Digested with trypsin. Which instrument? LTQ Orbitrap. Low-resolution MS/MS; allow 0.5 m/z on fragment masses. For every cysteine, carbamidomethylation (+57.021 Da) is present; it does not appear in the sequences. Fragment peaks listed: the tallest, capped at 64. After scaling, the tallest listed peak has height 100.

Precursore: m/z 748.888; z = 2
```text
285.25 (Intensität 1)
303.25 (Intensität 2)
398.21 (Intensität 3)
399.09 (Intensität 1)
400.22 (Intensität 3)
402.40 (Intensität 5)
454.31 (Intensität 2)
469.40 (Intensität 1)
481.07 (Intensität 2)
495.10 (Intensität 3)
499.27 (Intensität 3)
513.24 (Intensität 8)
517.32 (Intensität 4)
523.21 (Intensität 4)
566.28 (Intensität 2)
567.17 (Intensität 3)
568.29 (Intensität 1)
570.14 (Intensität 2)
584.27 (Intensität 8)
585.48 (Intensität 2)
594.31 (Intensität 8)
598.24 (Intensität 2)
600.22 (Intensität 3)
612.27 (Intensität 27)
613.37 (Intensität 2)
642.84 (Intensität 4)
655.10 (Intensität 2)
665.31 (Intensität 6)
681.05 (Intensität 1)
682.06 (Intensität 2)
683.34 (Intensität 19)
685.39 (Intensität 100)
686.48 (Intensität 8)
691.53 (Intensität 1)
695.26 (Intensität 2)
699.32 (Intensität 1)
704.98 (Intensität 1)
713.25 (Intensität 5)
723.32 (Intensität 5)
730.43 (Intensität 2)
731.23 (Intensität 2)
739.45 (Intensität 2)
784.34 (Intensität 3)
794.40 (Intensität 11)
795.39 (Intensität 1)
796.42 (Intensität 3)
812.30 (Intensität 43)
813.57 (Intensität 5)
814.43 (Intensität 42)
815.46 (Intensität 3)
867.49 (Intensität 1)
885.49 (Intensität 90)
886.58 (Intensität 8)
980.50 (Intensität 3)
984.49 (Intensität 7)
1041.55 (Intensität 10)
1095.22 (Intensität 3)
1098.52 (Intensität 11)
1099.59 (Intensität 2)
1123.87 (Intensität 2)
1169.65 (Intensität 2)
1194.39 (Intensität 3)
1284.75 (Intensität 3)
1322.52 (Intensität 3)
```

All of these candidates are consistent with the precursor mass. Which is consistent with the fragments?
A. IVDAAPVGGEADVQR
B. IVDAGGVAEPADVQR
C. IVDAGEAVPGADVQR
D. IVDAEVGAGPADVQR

Pick B, IVDAGGVAEPADVQR. The matched b and y ions number 15 for A, 22 for B, 14 for C and 16 for D.

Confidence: 0.99
Peak identities: 685.39 [y6]; 885.49 [y8]; 812.30 [b9]; 814.43 [y7]; 612.27 [b7]; 683.34 [b8]; 1098.52 [y11]; 794.40 [b9-H2O]; 1041.55 [y10]; 686.48 [y6 isotope]; 513.24 [b6]; 886.58 [y8 isotope]; 594.31 [b7-H2O]; 984.49 [y9]; 665.31 [b8-H2O]; 517.32 [y4]; 642.84 [y13++]; 1284.75 [y13]; 796.42 [y7-H2O]; 1322.52 [b14]; 815.46 [y7 isotope]; 499.27 [y4-H2O]; 980.50 [b11]; 1169.65 [y12]; 1099.59 [y11 isotope]; 613.37 [b7 isotope]; 795.39 [b9-H2O isotope]